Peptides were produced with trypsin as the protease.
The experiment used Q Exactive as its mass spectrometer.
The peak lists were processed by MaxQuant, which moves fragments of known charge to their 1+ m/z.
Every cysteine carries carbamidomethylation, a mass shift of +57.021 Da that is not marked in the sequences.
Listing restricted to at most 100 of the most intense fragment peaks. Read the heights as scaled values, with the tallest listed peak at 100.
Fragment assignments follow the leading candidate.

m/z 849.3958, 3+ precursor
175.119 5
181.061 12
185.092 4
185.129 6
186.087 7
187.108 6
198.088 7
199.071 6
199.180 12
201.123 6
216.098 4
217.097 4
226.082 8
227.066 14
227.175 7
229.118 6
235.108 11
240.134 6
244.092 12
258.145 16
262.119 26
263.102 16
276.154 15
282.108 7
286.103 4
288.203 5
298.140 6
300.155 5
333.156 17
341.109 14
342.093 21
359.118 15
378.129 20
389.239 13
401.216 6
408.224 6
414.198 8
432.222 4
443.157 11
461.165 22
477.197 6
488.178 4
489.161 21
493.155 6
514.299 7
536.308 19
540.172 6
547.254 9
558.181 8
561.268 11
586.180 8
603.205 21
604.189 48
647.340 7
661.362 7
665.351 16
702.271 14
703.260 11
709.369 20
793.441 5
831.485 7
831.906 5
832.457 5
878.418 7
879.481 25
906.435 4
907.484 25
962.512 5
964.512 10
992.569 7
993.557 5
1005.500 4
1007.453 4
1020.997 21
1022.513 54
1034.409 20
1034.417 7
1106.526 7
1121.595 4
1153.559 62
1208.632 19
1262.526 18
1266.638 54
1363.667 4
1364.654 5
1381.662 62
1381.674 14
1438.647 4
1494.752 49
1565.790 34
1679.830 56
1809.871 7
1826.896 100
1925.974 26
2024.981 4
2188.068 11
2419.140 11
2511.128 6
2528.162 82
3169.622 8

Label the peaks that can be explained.
| m/z | ion |
|---|---|
| 276.154 | y2 +EK |
| 389.239 | y3 +L |
| 536.308 | y4 +F |
| 665.351 | y5 +E |
| 793.441 | y6 +K |
| 907.484 | y7 +N |
| 1022.513 | y8 +D |
| 1153.559 | y9 +M |
| 1266.638 | y10 +L |
| 1381.662 | y11 +D |
| 1494.752 | y12 +L |
| 1565.790 | y13 +A |
| 1679.830 | y14 +N |
| 1826.896 | y15 +F |
| 1925.974 | y16 +V |
| 1020.997 | y17++ +D |
| 2188.068 | y18 +F |
| 244.092 | b2 +QD |
| 359.118 | b3 +D |
| 258.145 | y2-H2O |
| 647.340 | y5-H2O |
| 1005.500 | y8-NH3 |
| 1363.667 | y11-H2O |
| 1364.654 | y11-NH3 |
| 831.906 | y14-NH3++ |
| 1809.871 | y15-NH3 |
| 226.082 | b2-H2O |
| 227.066 | b2-NH3 |
| 341.109 | b3-H2O |
| 342.093 | b3-NH3 |
| 488.178 | b4-H2O |
| 489.161 | b4-NH3 |
| 603.205 | b5-H2O |
| 604.189 | b5-NH3 |
| 702.271 | b6-H2O |
| 703.260 | b6-NH3 |
| 1034.417 | b9-H2O |
| 1262.526 | b11-H2O |
| 216.098 | a2 |
| 185.129 | internal-AL |
| 186.087 | internal-NA |
| 201.123 | internal-LD-CO |
| 229.118 | internal-LD |
| 235.108 | internal-DF-CO |
| 262.119 | internal-FN |
| 263.102 | internal-DF |
| 300.155 | internal-ALD |
| 333.156 | internal-FNA |
| 378.129 | internal-DDF |
| 414.198 | internal-NALD |
| 432.222 | internal-VFNA |
| 477.197 | internal-DFDV |
| 493.155 | internal-DDFD |

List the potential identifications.
1. QDDFDVFNALDLMDNKEFLEK [almost certain]

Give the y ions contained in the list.
y2, y3, y4, y5, y6, y7, y8, y9, y10, y11, y12, y13, y14, y15, y16, y17 and y18.

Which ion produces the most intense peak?
Ion: y15. m/z: 1826.896. Corresponds to the last 15 residues (FNALDLMDNKEFLEK), charge 1+.

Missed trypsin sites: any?
Yes, 1: after K16.